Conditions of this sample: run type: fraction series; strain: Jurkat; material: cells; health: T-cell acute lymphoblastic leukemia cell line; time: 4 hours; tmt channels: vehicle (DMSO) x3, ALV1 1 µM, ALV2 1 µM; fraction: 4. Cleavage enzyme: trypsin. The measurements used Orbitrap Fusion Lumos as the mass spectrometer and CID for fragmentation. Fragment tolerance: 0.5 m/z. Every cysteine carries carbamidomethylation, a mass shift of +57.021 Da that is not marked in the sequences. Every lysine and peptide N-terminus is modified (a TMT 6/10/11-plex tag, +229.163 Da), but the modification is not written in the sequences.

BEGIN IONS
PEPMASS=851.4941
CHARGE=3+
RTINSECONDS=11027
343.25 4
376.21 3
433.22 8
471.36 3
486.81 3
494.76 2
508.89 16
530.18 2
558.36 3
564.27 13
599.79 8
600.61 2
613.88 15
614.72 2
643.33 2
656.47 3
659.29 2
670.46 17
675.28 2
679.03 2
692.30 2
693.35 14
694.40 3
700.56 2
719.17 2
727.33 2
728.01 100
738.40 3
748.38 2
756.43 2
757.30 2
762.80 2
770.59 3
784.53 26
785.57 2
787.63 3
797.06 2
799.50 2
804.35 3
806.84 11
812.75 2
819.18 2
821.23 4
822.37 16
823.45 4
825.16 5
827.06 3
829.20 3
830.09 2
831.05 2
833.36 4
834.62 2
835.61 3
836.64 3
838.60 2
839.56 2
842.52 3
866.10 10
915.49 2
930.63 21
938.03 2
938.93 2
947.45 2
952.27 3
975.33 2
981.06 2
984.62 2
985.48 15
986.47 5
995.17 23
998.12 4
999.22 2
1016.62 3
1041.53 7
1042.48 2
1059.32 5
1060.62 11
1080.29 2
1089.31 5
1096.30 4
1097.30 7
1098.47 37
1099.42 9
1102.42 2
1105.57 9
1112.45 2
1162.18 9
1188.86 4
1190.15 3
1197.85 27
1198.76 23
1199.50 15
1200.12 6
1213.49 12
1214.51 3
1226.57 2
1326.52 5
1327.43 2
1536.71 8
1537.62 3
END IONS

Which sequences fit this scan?
1. LQSTKPIIDLYEEMGK: 0.99

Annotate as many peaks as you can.
728.01,b(9)²⁺
1098.47,y(7)
784.53,b(10)²⁺
995.17,b(13)²⁺
930.63,b(12)²⁺
670.46,b(8)²⁺
508.89,b(5)²⁺
822.37,y(5)
985.48,y(6)
613.88,b(7)²⁺
693.35,y(4)
564.27,y(3)
1213.49,y(8)
1060.62,b(14)²⁺
866.10,b(11)²⁺
1105.57,y(15)²⁺
1099.42,y(7) M+1
1536.71,y(11)
433.22,y(2)
1041.53,y(14)²⁺
986.47,y(6) M+1
1326.52,y(9)
823.45,y(5) M+1
343.25,b(1)
998.12,y(13)²⁺
804.35,y(5)-H2O
471.36,b(2)
1214.51,y(8) M+1
694.40,y(4) M+1
1016.62,b(5)
1537.62,y(11) M+1
558.36,b(3)
376.21,y(1)
675.28,y(4)-H2O
659.29,b(4)
1327.43,y(9) M+1

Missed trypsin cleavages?
Zero.

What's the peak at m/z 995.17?
The peak at m/z 995.17 belongs to b(13)²⁺, i.e. the first 13 residues (LQSTKPIIDLYEE), charge 2+.

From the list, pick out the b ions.
b1, b2, b3, b4, b5, b7, b8, b9, b10, b11, b12, b13 and b14.